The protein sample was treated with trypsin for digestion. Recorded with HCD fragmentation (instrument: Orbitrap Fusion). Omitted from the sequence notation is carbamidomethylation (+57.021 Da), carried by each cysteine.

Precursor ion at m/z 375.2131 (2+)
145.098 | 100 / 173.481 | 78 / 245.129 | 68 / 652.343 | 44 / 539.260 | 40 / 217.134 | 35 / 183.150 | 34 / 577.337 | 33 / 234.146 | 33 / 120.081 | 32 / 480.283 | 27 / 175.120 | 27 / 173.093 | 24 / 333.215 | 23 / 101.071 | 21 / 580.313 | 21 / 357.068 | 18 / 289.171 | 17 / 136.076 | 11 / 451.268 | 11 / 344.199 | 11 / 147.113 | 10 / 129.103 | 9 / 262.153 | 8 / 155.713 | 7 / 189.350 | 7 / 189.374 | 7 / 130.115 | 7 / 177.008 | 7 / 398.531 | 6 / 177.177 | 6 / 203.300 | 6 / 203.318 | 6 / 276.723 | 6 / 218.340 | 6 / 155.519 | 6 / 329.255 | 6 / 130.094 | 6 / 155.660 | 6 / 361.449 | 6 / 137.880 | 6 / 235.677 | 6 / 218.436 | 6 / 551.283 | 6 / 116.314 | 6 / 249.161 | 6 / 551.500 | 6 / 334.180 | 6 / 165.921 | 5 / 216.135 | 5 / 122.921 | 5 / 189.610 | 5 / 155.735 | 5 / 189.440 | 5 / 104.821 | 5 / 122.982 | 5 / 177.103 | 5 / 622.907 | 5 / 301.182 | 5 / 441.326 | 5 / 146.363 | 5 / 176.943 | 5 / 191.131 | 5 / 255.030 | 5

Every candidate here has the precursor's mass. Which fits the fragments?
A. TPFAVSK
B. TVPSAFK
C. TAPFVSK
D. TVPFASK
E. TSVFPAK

Option C. For the b and y ions, the match counts are 3 for A, 1 for B, 7 for C, 2 for D and 1 for E.

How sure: 0.98
Annotated peaks: 120.081 is Imm-F | 129.103 is y1-H2O+ | 145.098 is a2+ | 147.113 is y1+ | 173.093 is b2+ | 216.135 is y2-H2O+ | 234.146 is y2+ | 289.171 is y5++ | 333.215 is y3+ | 334.180 is int(FVS) | 344.199 is int(PFV) | 480.283 is y4+ | 577.337 is y5+